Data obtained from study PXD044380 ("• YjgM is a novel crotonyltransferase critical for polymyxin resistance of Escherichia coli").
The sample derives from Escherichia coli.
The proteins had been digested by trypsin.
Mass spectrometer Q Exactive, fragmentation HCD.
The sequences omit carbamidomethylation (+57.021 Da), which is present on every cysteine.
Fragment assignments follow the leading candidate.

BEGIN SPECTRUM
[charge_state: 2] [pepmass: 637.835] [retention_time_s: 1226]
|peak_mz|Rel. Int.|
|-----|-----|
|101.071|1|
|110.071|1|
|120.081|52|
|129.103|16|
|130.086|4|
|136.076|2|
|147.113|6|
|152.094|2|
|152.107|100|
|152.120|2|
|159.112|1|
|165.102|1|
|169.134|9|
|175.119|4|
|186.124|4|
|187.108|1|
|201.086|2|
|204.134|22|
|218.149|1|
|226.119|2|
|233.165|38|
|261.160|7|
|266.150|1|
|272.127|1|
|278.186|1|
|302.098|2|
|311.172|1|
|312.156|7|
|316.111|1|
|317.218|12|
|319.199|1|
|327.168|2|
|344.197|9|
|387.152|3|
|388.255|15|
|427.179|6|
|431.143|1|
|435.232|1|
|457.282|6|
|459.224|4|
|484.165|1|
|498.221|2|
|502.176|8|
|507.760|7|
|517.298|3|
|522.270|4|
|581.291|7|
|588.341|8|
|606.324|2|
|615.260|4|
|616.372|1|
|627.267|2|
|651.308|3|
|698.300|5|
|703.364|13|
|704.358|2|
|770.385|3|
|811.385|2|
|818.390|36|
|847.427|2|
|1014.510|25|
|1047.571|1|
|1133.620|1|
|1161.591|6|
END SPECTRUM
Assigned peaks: 147.113 y1 +K, 204.134 y2 +G, 317.218 y3 +L, 388.255 y4 +A, 517.298 y5 +E, 588.341 y6 +A, 703.364 y7 +D, 818.390 y8 +D, 1014.510 y9 +K(+68.03), 507.760 y9++, 581.291 y10++ +F, 261.160 b2 +IF, 457.282 b3 +K(+68.03), 129.103 y1-H2O, 130.086 y1-NH3, 186.124 y2-H2O, 187.108 y2-NH3, 233.165 a2, 201.086 int. AE, 272.127 int. AEA, 302.098 int. DDA, 312.156 int. K(+68.03)D, 344.197 int. FK(+68.03), 387.152 int. DAEA, 431.143 int. DDAE, 459.224 int. FK(+68.03)D, 498.221 int. K(+68.03)DDA, 120.081 F immonium
Ranked matches:
#1 IFK(+68.03)DDAEALGK, 0.99
Theoretical neutral mass: 1273.6554 Da
Matched intensity: 62%
Bonds covered: 10 of 10
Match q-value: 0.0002
Organism: Escherichia coli
Stretches of unproven order: none